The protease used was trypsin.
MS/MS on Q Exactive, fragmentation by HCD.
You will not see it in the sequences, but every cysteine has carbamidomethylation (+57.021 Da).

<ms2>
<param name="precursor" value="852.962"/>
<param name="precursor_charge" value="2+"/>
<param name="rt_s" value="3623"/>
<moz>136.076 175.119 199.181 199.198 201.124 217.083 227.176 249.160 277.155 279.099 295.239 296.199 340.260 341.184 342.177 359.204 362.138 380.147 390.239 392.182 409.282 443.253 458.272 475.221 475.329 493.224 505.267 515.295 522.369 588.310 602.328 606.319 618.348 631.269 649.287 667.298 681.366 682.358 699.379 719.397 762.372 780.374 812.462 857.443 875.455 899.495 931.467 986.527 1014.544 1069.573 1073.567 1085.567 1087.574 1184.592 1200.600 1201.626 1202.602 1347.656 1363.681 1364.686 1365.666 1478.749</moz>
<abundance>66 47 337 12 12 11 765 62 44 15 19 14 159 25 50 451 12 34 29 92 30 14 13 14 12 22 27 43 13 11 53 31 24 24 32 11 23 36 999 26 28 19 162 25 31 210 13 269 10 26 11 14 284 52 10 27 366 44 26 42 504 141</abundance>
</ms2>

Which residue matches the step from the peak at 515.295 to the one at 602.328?
The step is 87.033; serine (S) has residue mass 87.032 and matches it.

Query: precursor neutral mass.
(m/z − 1.00728) × 2 = 1703.909 Da.

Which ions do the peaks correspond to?
175.119: y1 +R, 359.204: y3 +PS, 458.272: y4 +V, 515.295: y5 +G, 602.328: y6 +S, 1202.602: y12, 1365.666: y13 +Y, 1478.749: y14 +I, 227.176: b2 +LL, 340.260: b3 +I, 342.177: y3-NH3, 1184.592: y12-H2O, 1347.656: y13-H2O, 199.181: a2, 249.160: IY-CO internal, 277.155: IY internal, 341.184: SGVP internal, 390.239: LIY internal, 136.076: immonium Y

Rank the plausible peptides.
LLIYSASNLQSGVPSR (confidence 99%)

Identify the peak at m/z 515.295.
m/z 515.295 = y5; the last 5 residues (GVPSR), charge 1+.